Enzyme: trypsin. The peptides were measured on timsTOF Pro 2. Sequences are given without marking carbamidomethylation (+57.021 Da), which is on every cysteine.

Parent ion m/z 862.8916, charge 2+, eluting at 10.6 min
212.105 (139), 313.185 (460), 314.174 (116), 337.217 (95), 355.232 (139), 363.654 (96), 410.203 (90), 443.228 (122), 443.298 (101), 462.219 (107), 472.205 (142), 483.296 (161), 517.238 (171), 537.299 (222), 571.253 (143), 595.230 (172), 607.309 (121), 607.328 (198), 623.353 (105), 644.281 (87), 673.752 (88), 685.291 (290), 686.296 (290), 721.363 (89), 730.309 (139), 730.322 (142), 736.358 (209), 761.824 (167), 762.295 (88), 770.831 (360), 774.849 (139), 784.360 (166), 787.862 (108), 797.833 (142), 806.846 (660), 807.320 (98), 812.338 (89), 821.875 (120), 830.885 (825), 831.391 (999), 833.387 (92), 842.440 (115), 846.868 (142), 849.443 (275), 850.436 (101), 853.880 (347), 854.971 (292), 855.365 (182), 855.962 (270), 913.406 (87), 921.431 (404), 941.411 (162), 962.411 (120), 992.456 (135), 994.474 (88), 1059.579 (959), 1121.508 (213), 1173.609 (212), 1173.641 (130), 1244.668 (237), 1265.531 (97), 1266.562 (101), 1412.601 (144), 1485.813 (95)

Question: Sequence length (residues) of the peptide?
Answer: Length: 15 residues.

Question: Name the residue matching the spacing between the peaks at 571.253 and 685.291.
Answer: Observed 114.038, residue mass 114.043, matched to asparagine (N).

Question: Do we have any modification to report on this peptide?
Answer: Yes. Modification(s): oxidation on M4.

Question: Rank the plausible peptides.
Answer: IAQM(ox)GSEAHVNTCYK (high, 99%)

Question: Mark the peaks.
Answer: 831.391 is precursor-CH4SO 2+ isotope, 830.885 is precursor-CH4SO 2+, 313.185 is b3, 921.431 is y7, 770.831 is y13 2+, 853.880 is precursor-H2O 2+, 685.291 is y5, 1121.508 is y9, 517.238 is b5, 761.824 is y13-H2O 2+, 784.360 is y6, 941.411 is b9, 1412.601 is y12, 571.253 is y4, 797.833 is y14-NH3 2+, 992.456 is y8

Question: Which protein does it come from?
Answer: MOB kinase activator 3A (Mob3a, Q8BSU7), residues 174 to 188.

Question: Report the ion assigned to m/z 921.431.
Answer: Peak m/z 921.431 -> y7: the last 7 residues (HVNTCYK), charge 1+.

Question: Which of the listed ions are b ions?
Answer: b3, b5 and b9.

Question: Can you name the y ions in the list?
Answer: y4, y5, y6, y7, y8, y9, y12 and y13.